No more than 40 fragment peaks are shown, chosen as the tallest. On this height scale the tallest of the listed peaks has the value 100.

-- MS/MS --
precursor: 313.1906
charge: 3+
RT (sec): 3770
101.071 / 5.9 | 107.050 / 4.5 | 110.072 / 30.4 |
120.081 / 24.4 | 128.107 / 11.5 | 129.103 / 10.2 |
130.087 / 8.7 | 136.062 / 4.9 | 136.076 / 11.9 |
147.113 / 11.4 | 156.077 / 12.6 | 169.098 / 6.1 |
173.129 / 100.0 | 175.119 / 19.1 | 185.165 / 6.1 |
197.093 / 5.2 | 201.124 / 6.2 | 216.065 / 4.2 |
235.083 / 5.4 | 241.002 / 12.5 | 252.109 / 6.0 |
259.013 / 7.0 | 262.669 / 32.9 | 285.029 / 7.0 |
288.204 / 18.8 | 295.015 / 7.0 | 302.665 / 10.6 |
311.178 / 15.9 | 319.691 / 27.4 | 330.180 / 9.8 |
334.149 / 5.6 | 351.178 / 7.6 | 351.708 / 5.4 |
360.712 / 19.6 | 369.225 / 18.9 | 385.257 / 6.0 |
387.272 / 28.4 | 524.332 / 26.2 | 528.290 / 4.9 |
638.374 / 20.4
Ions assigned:
175.119 y1
288.204 y2
387.272 y3
524.332 y4
262.669 y4 2+
638.374 y5
319.691 y5 2+
369.225 y6 2+
201.124 b2
311.178 y5-NH3 2+
360.712 y6-NH3 2+
173.129 a2
252.109 int NH
351.178 int VNH
110.072 imm. H
Candidate: SIVNHVLR, probability 99%
Mods: none
Elemental formula: C41H72N14O11
Calculated mass: 936.5505 Da
Matched intensity: 64%
Backbone bonds with an ion: 6 of 7
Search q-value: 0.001
Protein's organism: Gallus gallus
Cleavage: one end was not made by the enzyme

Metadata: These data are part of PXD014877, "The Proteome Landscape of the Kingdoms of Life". Recorded for this sample: organism: Gallus gallus; fraction: high-pH fraction 7. Proteolysis: trypsin. MS instrument: Q Exactive | fragmentation: HCD.